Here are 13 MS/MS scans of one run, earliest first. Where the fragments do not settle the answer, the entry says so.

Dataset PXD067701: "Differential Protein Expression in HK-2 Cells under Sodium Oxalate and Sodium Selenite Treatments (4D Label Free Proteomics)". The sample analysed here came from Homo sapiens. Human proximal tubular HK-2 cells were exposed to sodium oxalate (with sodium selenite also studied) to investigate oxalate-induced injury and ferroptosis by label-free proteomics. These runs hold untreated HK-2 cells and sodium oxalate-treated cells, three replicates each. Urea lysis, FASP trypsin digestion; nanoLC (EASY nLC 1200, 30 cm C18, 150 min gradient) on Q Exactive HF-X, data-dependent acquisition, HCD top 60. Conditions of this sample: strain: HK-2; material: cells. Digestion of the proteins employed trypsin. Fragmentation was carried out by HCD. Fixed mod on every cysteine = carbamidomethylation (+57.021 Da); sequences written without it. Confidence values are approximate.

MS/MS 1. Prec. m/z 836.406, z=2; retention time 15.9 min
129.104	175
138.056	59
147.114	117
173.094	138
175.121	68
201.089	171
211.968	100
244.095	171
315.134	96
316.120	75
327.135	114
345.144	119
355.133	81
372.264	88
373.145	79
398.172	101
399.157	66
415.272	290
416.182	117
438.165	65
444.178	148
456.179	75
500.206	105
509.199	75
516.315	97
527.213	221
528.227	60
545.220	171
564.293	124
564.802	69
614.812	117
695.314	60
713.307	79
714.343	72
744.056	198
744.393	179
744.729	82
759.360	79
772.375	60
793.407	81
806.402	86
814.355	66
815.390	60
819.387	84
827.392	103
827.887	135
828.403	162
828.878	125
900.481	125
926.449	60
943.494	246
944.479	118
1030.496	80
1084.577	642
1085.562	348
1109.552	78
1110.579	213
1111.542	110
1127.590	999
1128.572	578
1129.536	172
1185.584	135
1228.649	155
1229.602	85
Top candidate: AEDGATPSPSNETPK[+43.0058]K
P(correct): 85%
Not ruled out: none
Labelled peaks: 129.10 [y1-H2O], 147.11 [y1], 173.09 [a2], 201.09 [b2], 244.10 [internal DGA], 316.12 [b3], 345.14 [a4], 355.13 [b4-H2O], 373.15 [b4], 415.27 [y3], 416.18 [a5], 444.18 [b5], 516.32 [y4], 527.21 [b6-H2O], 545.22 [b6], 564.29 [y10 2+], 614.81 [y11 2+], 827.39 [p-H2O 2+], 827.89 [p-NH3 2+], 926.45 [y8-NH3], 943.49 [y8], 1109.55 [y10-H2O], 1127.59 [y10], 1228.65 [y11]

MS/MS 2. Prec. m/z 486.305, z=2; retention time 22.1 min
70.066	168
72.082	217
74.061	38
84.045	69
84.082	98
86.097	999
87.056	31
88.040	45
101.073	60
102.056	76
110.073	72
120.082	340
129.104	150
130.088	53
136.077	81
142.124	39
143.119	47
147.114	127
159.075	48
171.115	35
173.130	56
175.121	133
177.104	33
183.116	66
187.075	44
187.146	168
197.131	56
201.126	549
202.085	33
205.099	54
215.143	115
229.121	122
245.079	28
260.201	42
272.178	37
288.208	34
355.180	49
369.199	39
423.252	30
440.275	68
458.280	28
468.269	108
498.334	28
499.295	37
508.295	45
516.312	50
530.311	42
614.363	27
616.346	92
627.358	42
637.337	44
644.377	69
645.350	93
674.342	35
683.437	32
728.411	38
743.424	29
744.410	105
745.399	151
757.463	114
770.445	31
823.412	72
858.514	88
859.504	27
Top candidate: ITLQQQLK
P(correct): 99%
Not ruled out: none
Labelled peaks: 74.06 [immonium T], 84.05 [immonium Q-NH3], 84.08 [immonium K-NH3], 86.10 [immonium L/I], 101.07 [immonium Q], 129.10 [y1-H2O], 130.09 [y1-NH3], 147.11 [y1], 187.15 [a2], 197.13 [b2-H2O], 215.14 [b2], 260.20 [y2], 499.30 [y4-NH3], 516.31 [y4], 627.36 [y5-NH3], 644.38 [y5], 757.46 [y6], 858.51 [y7]

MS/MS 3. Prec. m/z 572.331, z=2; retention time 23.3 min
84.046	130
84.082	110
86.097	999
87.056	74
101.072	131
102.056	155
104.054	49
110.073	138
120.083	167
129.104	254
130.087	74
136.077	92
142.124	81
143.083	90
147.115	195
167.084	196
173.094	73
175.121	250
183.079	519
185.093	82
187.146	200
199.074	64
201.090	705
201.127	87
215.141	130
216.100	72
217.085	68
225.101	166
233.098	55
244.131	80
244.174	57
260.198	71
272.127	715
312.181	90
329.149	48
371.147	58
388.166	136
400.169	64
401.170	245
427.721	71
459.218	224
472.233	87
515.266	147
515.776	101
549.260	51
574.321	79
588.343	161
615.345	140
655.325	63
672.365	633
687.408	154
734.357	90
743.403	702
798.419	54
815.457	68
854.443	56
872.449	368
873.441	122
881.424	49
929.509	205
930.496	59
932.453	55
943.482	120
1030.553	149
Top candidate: TLNLNNEVVK
P(correct): 65%
Not ruled out: none
Labelled peaks: 84.05 [immonium E-H2O], 84.08 [immonium K-NH3], 86.10 [immonium L/I], 87.06 [immonium N], 102.06 [immonium E], 129.10 [y1-H2O], 130.09 [y1-NH3], 147.12 [y1], 187.15 [a2], 215.14 [b2], 588.34 [y5], 815.46 [y7], 929.51 [y8]

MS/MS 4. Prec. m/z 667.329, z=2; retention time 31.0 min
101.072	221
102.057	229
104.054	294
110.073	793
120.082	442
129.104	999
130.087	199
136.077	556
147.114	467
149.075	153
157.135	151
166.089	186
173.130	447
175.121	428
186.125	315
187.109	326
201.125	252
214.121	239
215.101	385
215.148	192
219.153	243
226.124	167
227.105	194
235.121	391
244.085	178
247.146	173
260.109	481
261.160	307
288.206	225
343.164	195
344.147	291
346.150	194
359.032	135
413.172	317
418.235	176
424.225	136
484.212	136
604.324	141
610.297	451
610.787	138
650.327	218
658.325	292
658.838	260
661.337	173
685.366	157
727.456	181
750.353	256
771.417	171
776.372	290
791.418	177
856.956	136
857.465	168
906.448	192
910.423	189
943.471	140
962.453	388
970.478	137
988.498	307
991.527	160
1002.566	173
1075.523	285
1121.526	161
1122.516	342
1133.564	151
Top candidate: HPEWFNVYNK
P(correct): 70%
Not ruled out: none
Labelled peaks: 102.06 [immonium E], 110.07 [immonium H], 120.08 [immonium F], 129.10 [y1-H2O], 130.09 [y1-NH3], 136.08 [immonium Y], 147.11 [y1], 235.12 [b2], 261.16 [y2], 346.15 [b3-H2O], 424.23 [y3], 658.33 [p-H2O 2+], 910.42 [b7], 970.48 [y7]

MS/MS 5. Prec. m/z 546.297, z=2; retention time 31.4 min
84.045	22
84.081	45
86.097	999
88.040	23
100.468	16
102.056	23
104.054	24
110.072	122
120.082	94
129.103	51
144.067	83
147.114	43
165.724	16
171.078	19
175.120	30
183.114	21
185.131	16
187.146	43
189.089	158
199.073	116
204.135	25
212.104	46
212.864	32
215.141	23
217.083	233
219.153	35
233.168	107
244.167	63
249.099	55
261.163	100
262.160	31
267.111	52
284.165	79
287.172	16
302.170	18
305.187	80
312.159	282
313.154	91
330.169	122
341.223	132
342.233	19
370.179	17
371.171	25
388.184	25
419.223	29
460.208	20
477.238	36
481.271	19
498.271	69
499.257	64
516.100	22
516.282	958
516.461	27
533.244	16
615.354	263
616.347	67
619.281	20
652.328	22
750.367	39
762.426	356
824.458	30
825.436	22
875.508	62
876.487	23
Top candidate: DTIFVPNTGK
P(correct): 99%
Not ruled out: none
Labelled peaks: 84.08 [immonium K-NH3], 86.10 [immonium L/I], 88.04 [a1], 120.08 [immonium F], 129.10 [y1-H2O], 147.11 [y1], 187.15 [internal TI-CO], 189.09 [a2], 199.07 [b2-H2O], 204.14 [y2], 212.10 [internal PN], 215.14 [internal TI], 217.08 [b2], 233.17 [internal IF-CO], 261.16 [internal IF], 287.17 [y3-H2O], 302.17 [a3], 305.19 [y3], 312.16 [b3-H2O], 313.15 [internal PNT], 330.17 [b3], 419.22 [y4], 477.24 [b4], 498.27 [y5-H2O], 499.26 [y5-NH3], 516.28 [y5], 615.35 [y6], 762.43 [y7], 875.51 [y8]

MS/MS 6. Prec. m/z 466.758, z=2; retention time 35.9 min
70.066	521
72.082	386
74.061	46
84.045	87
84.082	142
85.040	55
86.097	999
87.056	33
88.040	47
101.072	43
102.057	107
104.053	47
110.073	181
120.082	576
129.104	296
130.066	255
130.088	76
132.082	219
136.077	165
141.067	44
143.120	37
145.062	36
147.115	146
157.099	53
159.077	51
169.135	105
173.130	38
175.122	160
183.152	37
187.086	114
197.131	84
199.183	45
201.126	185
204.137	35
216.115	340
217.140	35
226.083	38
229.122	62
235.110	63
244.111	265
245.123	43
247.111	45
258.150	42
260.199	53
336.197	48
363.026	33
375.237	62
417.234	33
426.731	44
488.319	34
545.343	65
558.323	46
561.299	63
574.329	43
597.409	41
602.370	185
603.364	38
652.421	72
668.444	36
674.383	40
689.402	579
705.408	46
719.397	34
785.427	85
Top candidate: GWSGGLSLR
P(correct): 99%
Not ruled out: none
Labelled peaks: 86.10 [immonium L/I], 175.12 [y1], 216.12 [a2], 244.11 [b2], 258.15 [internal GLS], 336.20 [y7-H2O 2+], 375.24 [y3], 488.32 [y4], 545.34 [y5], 602.37 [y6], 689.40 [y7]

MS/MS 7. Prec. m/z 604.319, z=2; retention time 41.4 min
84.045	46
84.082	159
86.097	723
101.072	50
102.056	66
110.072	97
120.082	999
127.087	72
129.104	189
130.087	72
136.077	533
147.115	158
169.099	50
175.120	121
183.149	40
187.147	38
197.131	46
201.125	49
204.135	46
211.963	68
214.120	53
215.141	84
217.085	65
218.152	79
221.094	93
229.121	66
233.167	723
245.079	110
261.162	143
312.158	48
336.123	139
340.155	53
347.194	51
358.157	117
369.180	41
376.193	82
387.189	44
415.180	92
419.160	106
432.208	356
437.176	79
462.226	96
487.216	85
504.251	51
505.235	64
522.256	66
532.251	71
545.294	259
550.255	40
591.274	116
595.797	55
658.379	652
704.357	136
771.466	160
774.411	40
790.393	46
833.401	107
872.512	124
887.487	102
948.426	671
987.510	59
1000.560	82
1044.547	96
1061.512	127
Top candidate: YGDTIIIPCR
P(correct): 99%
Not ruled out: none
Labelled peaks: 86.10 [immonium L/I], 136.08 [immonium Y], 175.12 [y1], 221.09 [b2], 336.12 [b3], 387.19 [internal GDTI], 415.18 [y3-NH3], 419.16 [b4-H2O], 432.21 [y3], 437.18 [b4], 532.25 [b5-H2O], 545.29 [y4], 550.26 [b5], 595.80 [p-NH3 2+], 658.38 [y5], 771.47 [y6], 872.51 [y7], 1044.55 [y9]

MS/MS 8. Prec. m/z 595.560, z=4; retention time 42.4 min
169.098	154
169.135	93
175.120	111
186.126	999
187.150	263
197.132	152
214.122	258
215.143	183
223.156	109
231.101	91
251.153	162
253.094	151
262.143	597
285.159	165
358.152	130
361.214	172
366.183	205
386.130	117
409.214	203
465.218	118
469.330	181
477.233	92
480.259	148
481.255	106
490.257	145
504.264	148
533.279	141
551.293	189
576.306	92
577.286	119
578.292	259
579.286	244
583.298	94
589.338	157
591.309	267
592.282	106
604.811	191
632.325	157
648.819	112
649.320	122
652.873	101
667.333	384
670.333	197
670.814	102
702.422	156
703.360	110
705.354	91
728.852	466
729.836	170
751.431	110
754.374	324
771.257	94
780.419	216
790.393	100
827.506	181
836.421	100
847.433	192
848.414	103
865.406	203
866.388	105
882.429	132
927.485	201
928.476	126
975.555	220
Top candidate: HLKTK[+43.0058]PSDEEMLFIYGHYK
P(correct): 20%
Not ruled out: HLK[+43.0058]TKPSDEEMLFIYGHYK, probability 15%
Too few site-determining ions to place the modification firmly.
Labelled peaks (best match): 223.16 [a2], 251.15 [b2], 477.23 [y11 3+], 504.26 [y4], 591.31 [p-NH3 4+], 604.81 [b10 2+], 667.33 [y5], 670.33 [b11 2+], 780.42 [y6], 927.49 [y7]

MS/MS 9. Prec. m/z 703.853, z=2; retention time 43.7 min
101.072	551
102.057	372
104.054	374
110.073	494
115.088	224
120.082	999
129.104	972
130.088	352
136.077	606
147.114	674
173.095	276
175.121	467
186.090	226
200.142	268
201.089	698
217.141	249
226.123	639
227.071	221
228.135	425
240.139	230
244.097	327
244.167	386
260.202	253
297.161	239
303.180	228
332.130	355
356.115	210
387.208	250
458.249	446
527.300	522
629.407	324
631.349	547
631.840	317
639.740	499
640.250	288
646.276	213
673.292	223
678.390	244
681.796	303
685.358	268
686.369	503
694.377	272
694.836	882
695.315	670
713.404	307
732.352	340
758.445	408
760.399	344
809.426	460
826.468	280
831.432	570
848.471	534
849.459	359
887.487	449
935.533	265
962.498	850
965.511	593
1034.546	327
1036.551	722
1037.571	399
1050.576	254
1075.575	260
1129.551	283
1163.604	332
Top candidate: AEMLGDLSDSQLK
P(correct): 65%
Not ruled out: none
Labelled peaks: 101.07 [immonium Q], 102.06 [immonium E], 104.05 [immonium M], 129.10 [y1-H2O], 130.09 [y1-NH3], 147.11 [y1], 173.10 [a2], 201.09 [b2], 260.20 [y2], 332.13 [b3], 387.21 [y7-NH3 2+], 962.50 [y9], 1075.58 [y10]

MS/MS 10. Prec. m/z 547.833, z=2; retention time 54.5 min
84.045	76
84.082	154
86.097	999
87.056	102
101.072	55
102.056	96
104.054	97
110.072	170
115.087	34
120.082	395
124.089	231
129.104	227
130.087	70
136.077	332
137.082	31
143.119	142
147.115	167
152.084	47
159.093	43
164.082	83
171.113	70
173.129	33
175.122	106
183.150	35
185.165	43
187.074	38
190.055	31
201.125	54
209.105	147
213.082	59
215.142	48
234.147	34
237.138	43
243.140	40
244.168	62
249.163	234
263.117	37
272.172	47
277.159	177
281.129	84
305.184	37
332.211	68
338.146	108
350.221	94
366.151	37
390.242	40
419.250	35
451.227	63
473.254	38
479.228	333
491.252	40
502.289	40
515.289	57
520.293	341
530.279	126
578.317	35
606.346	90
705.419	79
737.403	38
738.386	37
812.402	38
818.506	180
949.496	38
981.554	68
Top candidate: IYLVTSLASK
P(correct): 99%
Not ruled out: none
Labelled peaks: 84.08 [immonium K-NH3], 86.10 [immonium L/I], 129.10 [y1-H2O], 130.09 [y1-NH3], 136.08 [immonium Y], 137.08 [immonium Y isotope], 147.12 [y1], 234.15 [y2], 249.16 [a2], 277.16 [b2], 305.18 [y3], 390.24 [b3], 606.35 [y6], 705.42 [y7], 818.51 [y8]

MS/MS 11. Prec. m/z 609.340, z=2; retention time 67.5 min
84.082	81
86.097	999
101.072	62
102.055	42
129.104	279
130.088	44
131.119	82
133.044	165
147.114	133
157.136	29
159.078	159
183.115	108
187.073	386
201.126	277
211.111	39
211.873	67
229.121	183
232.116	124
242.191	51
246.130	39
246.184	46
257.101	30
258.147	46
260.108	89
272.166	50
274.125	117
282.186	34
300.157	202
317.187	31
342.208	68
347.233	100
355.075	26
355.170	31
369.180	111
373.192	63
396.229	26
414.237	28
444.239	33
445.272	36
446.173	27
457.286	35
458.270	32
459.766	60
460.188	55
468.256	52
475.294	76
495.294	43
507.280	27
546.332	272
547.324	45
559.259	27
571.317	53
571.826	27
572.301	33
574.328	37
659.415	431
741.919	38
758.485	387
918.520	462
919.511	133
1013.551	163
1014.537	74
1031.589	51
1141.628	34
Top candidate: DALCVLAQTVK
P(correct): 99%
Not ruled out: none
Labelled peaks: 84.08 [immonium K-NH3], 86.10 [immonium L/I], 101.07 [immonium Q], 129.10 [y1-H2O], 130.09 [y1-NH3], 133.04 [immonium C(cam)], 147.11 [y1], 159.08 [a2], 183.12 [internal TV-H2O], 187.07 [b2], 201.13 [internal TV], 232.12 [internal CV-CO], 246.13 [internal LC-CO], 246.18 [y2], 260.11 [internal CV], 272.17 [a3], 274.13 [internal LC], 300.16 [b3], 347.23 [y3], 373.19 [internal LCV], 414.24 [internal LAQT], 457.29 [y4-H2O], 458.27 [y4-NH3], 459.77 [y8 2+], 460.19 [b4], 475.29 [y4], 546.33 [y5], 559.26 [b5], 659.42 [y6], 758.49 [y7], 918.52 [y8], 1031.59 [y9]

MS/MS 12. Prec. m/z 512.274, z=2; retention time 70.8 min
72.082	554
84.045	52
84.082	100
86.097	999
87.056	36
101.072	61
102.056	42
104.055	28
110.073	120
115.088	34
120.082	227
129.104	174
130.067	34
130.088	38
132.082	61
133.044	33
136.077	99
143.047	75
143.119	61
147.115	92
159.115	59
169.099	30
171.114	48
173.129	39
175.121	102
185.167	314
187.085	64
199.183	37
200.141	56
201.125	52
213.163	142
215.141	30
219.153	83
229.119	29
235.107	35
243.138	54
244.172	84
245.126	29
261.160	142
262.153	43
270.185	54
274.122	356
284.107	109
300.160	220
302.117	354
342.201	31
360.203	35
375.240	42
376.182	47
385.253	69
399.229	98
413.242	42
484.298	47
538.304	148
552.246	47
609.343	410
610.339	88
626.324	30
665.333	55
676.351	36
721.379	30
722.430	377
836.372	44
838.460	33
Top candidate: DWIAYISR
P(correct): 99%
Not ruled out: none
Labelled peaks: 86.10 [immonium L/I], 136.08 [immonium Y], 173.13 [internal IS-CO], 175.12 [y1], 201.13 [internal IS], 245.13 [y2-NH3], 262.15 [y2], 274.12 [a2], 284.11 [b2-H2O], 302.12 [b2], 375.24 [y3], 538.30 [y4], 609.34 [y5], 722.43 [y6]

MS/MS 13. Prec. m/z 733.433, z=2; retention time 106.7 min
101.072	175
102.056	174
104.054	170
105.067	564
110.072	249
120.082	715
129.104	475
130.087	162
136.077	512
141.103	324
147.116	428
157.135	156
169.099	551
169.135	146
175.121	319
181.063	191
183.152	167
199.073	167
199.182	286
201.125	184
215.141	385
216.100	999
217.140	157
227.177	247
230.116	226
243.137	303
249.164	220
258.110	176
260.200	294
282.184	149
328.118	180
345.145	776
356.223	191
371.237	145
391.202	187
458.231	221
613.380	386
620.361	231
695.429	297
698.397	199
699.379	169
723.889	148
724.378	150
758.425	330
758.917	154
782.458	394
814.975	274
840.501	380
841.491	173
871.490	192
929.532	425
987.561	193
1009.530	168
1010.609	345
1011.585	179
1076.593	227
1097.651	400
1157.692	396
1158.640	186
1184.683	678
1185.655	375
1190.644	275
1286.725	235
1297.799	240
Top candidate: APLSSGINLPLLDR
P(correct): 90%
Not ruled out: none
Labelled peaks: 141.10 [a2], 169.10 [b2], 175.12 [y1], 282.18 [b3], 613.38 [y5], 840.50 [y7], 1010.61 [y9], 1097.65 [y10], 1184.68 [y11]